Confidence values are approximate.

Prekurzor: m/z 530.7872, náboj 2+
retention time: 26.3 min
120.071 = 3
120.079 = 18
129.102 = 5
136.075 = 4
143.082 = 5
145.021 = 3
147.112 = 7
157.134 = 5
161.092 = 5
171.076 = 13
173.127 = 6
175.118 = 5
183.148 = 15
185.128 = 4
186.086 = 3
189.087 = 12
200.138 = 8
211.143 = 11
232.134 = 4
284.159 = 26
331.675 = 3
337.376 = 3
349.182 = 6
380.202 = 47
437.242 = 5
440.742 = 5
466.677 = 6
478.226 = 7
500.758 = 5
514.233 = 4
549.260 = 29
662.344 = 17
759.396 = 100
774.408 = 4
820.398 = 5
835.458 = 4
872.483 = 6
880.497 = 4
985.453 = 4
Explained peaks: internal-LA-CO at 157.13, a2 at 161.09, b2-H2O at 171.08, y1 at 175.12, internal-LP-CO at 183.15, internal-LA at 185.13, b2 at 189.09, internal-LP at 211.14, b3-H2O at 284.16, y6++ at 331.68, y3 at 349.18, y7++ at 380.20, y4 at 478.23, y5 at 549.26, y6 at 662.34, y7 at 759.40, y8 at 872.48
Best match: STLPLAESSR (99%)
Mods: none | Molecular formula: C44H77N13O17 | Protein: Condensin complex subunit dpy-26 (dpy-26, G5EGE9) | Residues: 369-378 | Organism: Caenorhabditis elegans | Observed mass: 1059.560 Da | Residues the ladder does not order: S1-T2

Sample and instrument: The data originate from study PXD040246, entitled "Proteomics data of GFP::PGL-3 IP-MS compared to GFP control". The biological material was derived from Caenorhabditis elegans. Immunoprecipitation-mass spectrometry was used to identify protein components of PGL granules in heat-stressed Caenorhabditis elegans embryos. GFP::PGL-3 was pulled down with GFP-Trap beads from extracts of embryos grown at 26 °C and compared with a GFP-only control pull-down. Sample conditions: material: embryos; treatment: heat stress (26 °C); extract: GFP-Trap immunoprecipitation. Cleavage enzyme: trypsin. Acquisition: HCD on Orbitrap Exploris 480.